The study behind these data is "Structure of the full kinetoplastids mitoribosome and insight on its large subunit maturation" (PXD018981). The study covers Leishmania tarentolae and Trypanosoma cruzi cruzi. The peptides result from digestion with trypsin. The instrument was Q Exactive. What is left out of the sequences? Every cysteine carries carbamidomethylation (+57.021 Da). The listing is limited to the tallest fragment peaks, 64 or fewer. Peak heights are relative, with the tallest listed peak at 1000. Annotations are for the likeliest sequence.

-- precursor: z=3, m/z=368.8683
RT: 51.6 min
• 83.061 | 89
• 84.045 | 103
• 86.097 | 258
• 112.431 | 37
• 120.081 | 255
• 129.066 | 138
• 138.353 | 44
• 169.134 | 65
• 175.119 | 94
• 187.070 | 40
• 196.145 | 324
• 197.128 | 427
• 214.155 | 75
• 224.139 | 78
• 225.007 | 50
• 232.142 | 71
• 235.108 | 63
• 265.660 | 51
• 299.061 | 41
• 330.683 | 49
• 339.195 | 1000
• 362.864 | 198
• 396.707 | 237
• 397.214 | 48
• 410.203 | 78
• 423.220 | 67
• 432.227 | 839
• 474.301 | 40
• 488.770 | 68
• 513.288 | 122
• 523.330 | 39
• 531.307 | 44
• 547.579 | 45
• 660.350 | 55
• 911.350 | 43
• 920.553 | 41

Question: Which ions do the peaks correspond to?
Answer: y1 (175.119) | y5++ (265.660) | y6++ (339.195) | y7++ (396.707) | y8++ (432.227) | y9++ (488.770) | y5-NH3 (513.288) | y6-NH3 (660.350) | y6-NH3++ (330.683) | y8-H2O++ (423.220) | b2-H2O (224.139) | b4-H2O (410.203) | a2 (214.155) | parent-H2O+++ (362.864) | int(GA) (129.066) | int(AD) (187.070) | imm Q-NH3 (84.045) | imm L/I (86.097) | imm F (120.081)

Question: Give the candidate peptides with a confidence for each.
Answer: QIADFGARAR
Confidence in the match: confident, 99%

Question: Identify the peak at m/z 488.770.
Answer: The ion observed at m/z 488.770 is y9++. It represents the last 9 residues (IADFGARAR), charge 2+.